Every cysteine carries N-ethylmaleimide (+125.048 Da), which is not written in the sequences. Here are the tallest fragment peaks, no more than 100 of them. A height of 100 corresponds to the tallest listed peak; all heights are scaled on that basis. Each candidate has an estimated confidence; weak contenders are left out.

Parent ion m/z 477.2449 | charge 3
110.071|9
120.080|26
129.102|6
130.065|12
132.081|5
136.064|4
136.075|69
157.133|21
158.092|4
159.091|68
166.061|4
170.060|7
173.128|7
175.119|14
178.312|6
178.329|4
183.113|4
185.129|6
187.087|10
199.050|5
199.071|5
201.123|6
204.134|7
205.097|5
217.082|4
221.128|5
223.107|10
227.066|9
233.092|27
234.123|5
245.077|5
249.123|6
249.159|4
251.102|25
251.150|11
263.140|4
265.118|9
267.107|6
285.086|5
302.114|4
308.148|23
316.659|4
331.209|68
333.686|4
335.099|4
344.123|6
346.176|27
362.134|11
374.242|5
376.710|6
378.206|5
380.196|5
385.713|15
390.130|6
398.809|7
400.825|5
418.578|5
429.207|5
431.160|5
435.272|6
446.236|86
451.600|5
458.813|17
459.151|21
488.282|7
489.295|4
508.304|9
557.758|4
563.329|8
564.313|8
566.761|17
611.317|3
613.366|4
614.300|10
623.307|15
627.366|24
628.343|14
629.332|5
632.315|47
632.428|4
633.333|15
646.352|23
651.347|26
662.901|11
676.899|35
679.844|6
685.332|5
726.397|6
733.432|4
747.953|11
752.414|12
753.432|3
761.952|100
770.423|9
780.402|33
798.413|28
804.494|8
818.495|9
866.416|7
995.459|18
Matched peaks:
175.119	y1 +R
331.209	y3 +GV
446.236	y4 +D
632.315	y5 +W
316.659	y5^2+
866.416	y7 +SF
995.459	y8 +E
566.761	y9^2+ +H
623.307	y10^2+ +I
679.844	y11^2+ +L
185.129	b2 +AL
435.272	b4 +IH
564.313	b5 +E
651.347	b6 +S
798.413	b7 +F
158.092	y1-17
429.207	y4-17
614.300	y5-18
308.148	y5-17^2+
557.758	y9-18^2+
633.333	b6-18
780.402	b7-18
157.133	a2
770.423	a7
199.071	int(ES-18)
217.082	int(ES)
251.150	int(IH)
267.107	int(HE)
302.114	int(WD)
380.196	int(IHE)
110.071	H immonium
120.080	F immonium
159.091	W immonium
Peptide: ALIHESFWDGVR
Est. probability: 99%
Chemical formula: C66H96N18O18
Explained intensity: 46%
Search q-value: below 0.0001
Observed mass: 1428.713 Da
Residues the ladder does not order: G10-V11

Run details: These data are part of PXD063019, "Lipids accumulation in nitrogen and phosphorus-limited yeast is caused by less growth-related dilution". Species listed for the study: Yarrowia lipolytica and Rhodotorula toruloides. Recorded for this sample: strain: IFO0880; material: cells; method: label-free data-dependent acquisition, Orbitrap Fusion Lumos. The sample was digested using trypsin. The technique used to fragment the peptides was HCD.